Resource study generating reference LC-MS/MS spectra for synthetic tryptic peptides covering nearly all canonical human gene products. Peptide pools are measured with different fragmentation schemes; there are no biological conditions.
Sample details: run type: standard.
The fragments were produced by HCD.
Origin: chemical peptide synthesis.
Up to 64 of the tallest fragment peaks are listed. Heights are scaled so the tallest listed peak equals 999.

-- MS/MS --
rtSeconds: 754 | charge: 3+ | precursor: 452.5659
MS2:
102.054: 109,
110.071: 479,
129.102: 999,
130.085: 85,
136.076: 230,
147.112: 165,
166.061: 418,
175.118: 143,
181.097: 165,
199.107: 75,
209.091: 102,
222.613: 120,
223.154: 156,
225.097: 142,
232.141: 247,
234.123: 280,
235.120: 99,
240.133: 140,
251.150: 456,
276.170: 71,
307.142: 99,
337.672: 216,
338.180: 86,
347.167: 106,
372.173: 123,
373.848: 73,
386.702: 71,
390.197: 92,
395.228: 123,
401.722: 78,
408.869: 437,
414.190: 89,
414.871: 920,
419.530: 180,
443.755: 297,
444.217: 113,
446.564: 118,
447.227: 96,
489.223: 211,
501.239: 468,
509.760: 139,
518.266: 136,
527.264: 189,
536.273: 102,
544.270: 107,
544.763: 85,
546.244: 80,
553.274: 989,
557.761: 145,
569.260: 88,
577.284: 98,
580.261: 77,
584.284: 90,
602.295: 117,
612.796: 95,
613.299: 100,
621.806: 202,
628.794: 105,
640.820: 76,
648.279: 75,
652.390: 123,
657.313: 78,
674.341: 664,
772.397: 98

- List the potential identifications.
  IHSSEKPNRC[Carbamidomethyl]K
Match confidence: high, 99%

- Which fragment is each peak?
  m/z 129.10: y1-H2O+
m/z 553.27: y9++
m/z 414.87: y10+++
m/z 674.34: y5+
m/z 110.07: imm. H
m/z 501.24: y8-NH3++
m/z 251.15: b2+
m/z 337.67: y5++
m/z 621.81: y10++
m/z 147.11: y1+
m/z 223.15: a2+
m/z 509.76: y8++
m/z 446.56: precursor-H2O+++
m/z 102.05: imm. E
m/z 544.27: y9-H2O++
m/z 613.30: y10-NH3++
m/z 307.14: y2+
m/z 577.28: y4+
m/z 447.23: b8++
m/z 612.80: y10-H2O++
m/z 338.18: b3+
m/z 544.76: y9-NH3++
m/z 130.09: y1-NH3+
m/z 657.31: y5-NH3+
m/z 401.72: y6++